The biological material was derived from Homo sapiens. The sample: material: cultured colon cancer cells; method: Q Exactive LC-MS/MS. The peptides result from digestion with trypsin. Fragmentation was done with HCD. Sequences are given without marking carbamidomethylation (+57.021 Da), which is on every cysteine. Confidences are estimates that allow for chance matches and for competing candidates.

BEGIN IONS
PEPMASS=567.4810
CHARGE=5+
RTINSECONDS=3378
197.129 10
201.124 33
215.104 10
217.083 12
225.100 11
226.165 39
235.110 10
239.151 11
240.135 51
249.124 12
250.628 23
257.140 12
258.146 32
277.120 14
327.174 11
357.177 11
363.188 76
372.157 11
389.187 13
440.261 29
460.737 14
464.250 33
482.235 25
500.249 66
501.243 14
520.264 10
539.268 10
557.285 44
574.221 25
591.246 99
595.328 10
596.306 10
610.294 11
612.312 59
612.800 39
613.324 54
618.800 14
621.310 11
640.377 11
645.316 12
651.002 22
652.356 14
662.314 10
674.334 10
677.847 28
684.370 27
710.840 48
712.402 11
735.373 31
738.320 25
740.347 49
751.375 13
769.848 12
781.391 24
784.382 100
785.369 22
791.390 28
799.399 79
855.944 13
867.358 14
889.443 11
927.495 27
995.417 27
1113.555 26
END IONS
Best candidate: KMESDFEQKLQDLQGEKDALHSEK
Conf.: 99%
Also possible: nothing close
Mods: none
Intensity explained: 66%
Source protein: Protein diaphanous homolog 1 (DIAPH1, O60610)
Location: 504-527
Order taken from the database: K1-E3, S4-D5, G15-E16, S22-K24
Marked peaks: 217.083 is internal ES, 225.100 is internal HS, 249.124 is internal FE-CO, 250.628 is y4²⁺, 258.146 is y2-H2O, 277.120 is internal FE, 357.177 is internal LQD, 363.188 is y3, 372.157 is b3-NH3, 389.187 is b3, 464.250 is y8²⁺, 482.235 is y4-H2O, 500.249 is y4, 520.264 is y9-NH3²⁺, 557.285 is y10²⁺, 574.221 is b5-NH3, 591.246 is b5, 595.328 is y5-H2O, 596.306 is y5-NH3, 610.294 is b10-NH3²⁺, 612.312 is y11-H2O²⁺, 612.800 is y11-NH3²⁺, 613.324 is y5, 618.800 is b10²⁺, 621.310 is y11²⁺, 677.847 is y12²⁺, 684.370 is y6, 735.373 is y13²⁺, 738.320 is b6, 740.347 is b12²⁺, 781.391 is y7-H2O, 799.399 is y7, 855.944 is y15²⁺, 867.358 is b7, 927.495 is y8, 995.417 is b8, 1113.555 is y10